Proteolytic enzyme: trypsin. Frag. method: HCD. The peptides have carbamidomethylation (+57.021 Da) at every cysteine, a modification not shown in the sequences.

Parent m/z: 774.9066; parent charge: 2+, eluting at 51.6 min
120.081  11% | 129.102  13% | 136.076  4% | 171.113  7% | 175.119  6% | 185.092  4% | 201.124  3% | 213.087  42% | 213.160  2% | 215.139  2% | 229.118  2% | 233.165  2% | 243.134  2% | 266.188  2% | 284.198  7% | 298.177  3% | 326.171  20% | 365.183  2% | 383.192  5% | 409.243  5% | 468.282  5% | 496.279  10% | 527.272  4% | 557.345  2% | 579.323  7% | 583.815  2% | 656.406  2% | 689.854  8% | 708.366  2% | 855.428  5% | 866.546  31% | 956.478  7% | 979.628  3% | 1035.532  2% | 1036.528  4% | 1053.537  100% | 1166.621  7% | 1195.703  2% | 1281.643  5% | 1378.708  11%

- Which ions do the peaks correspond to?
  immonium F 120.081, b1 171.113, y1 175.119, internal PD-CO 185.092, internal LS 201.124, internal PD 213.087, internal DI 229.118, internal PDI 326.171, b3-H2O 365.183, b3 383.192, a4 468.282, b4 496.279, y9(2+) 527.272, y5 579.323, y10(2+) 583.815, y12(2+) 689.854, y6 708.366, y7 855.428, y8 956.478, y9-H2O 1035.532, y9 1053.537, y10 1166.621, y11 1281.643, y12 1378.708

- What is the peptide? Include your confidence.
  1) (ac)-KPDIPTFEGLSFR - 99%